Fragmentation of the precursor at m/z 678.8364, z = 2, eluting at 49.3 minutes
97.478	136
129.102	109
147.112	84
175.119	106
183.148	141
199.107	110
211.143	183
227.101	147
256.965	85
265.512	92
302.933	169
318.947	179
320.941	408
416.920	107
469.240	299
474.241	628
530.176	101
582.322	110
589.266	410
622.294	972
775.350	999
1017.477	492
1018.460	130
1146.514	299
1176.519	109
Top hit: LPEK[GG]WDGNQR, 90%
PTMs: a diglycine remnant of ubiquitin on K4
Precursor mass error: +0.0 ppm
Explained intensity: 74%
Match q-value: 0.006
Taxon: Saccharomyces cerevisiae
Order not shown by the fragments: G7-Q9
What each peak is: 175.119 y1, 183.148 a2, 199.107 internal-PE-CO, 211.143 b2, 227.101 internal-PE, 469.240 internal-PEK[GG], 474.241 y4, 582.322 b4, 589.266 y5, 622.294 y9(2+), 775.350 y6, 1017.477 y7, 1146.514 y8

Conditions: Taxon: Saccharomyces cerevisiae. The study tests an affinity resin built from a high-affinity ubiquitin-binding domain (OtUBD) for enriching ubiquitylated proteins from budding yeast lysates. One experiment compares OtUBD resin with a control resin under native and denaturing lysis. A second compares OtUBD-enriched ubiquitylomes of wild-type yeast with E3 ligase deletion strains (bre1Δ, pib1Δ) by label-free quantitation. Sample details: material: whole cell lysate, affinity pulldown eluate; medium: YPD; time: mid-exponential phase. enzyme=trypsin. Tandem mass spectra were obtained on Q Exactive.